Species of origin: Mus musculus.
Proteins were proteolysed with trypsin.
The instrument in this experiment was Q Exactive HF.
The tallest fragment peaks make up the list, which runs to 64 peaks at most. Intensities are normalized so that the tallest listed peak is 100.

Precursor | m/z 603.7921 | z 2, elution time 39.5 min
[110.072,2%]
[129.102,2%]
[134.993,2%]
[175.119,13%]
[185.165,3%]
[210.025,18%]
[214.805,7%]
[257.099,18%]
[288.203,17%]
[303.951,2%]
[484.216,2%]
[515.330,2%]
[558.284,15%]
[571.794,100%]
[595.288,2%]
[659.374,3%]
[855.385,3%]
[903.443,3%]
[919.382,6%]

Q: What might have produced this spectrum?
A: M[+15.9949]REDLEELR (prob. 99%)

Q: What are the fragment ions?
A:
m/z 175.119: y1+
m/z 288.203: y2+
m/z 659.374: y5+
m/z 903.443: y7+
m/z 919.382: b7+
m/z 484.216: b4-CH4SO+
m/z 855.385: b7-CH4SO+
m/z 571.794: prec-CH4SO++

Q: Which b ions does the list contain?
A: b7.

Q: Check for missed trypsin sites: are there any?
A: No cut occurred after R2, so the count is 1.

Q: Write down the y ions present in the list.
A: y1, y2, y5 and y7.

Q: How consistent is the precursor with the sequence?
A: Error in ppm: -1.2 (calculated m/z 603.7928).